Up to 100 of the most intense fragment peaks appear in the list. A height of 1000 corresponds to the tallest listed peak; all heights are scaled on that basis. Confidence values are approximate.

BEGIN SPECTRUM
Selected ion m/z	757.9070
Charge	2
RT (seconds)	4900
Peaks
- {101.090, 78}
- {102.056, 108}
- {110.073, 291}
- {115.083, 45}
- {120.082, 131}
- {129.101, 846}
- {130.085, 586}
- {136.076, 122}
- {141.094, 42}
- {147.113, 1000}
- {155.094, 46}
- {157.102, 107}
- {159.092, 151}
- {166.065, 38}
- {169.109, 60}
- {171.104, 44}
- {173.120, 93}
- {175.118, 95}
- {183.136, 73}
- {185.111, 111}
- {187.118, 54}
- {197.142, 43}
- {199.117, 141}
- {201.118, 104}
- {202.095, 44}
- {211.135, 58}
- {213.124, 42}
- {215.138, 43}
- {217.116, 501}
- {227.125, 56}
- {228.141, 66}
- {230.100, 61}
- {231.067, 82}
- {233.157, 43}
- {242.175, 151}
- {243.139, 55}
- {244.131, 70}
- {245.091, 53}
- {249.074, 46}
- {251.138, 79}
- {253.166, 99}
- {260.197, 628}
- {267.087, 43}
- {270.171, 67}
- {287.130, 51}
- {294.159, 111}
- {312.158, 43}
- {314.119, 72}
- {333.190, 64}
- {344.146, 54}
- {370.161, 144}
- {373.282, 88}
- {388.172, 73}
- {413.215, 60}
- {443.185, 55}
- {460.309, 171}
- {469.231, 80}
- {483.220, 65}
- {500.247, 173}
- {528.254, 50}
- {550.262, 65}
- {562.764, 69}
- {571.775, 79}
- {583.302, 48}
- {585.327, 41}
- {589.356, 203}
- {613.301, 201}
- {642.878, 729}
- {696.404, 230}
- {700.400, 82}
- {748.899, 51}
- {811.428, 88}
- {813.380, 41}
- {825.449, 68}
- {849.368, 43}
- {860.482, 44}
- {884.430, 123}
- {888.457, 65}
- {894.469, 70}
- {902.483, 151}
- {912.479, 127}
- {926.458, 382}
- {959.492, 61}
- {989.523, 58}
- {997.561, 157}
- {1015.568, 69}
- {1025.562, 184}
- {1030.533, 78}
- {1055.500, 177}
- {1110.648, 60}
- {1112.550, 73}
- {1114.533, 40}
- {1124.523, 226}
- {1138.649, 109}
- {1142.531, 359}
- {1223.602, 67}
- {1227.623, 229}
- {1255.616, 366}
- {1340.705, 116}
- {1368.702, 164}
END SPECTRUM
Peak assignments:
* 147.113 = y(1) +K
* 260.197 = y(2) +L
* 373.282 = y(3) +L
* 460.309 = y(4) +S
* 589.356 = y(5) +E
* 902.483 = y(8) +PTD
* 1015.568 = y(9) +L
* 642.878 = y(11)++ +LR
* 700.400 = y(12)++ +D
* 344.146 = b(3) +DDL
* 500.247 = b(4) +R
* 811.428 = b(7) +LPT
* 926.458 = b(8) +D
* 1055.500 = b(9) +E
* 528.254 = b(9)++
* 1142.531 = b(10) +S
* 571.775 = b(10)++
* 1255.616 = b(11) +L
* 1368.702 = b(12) +L
* 129.101 = y(1)-H2O
* 130.085 = y(1)-NH3
* 997.561 = y(9)-H2O
* 483.220 = b(4)-NH3
* 1124.523 = b(10)-H2O
* 562.764 = b(10)-H2O++
* 1114.533 = a(10)
* 1227.623 = a(11)
* 1340.705 = a(12)
* 748.899 = p-H2O++
* 102.056 = imm E
Suggested sequence: DDLRLPTDESLLK
Confidence: very strong
Close rivals: nothing close
Monoisotopic mass: 1513.7988 Da | Precursor error: +0.4 ppm | Bond coverage: 11 of 12 | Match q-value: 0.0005 | Measured neutral mass: 1513.799 Da | Order not shown by the fragments: P6-T7

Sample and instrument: The sample was prepared from Solanum tuberosum. The sample: material: tuber tissue. Enzymatic digestion was performed using trypsin. Tandem mass spectra were obtained on Q Exactive.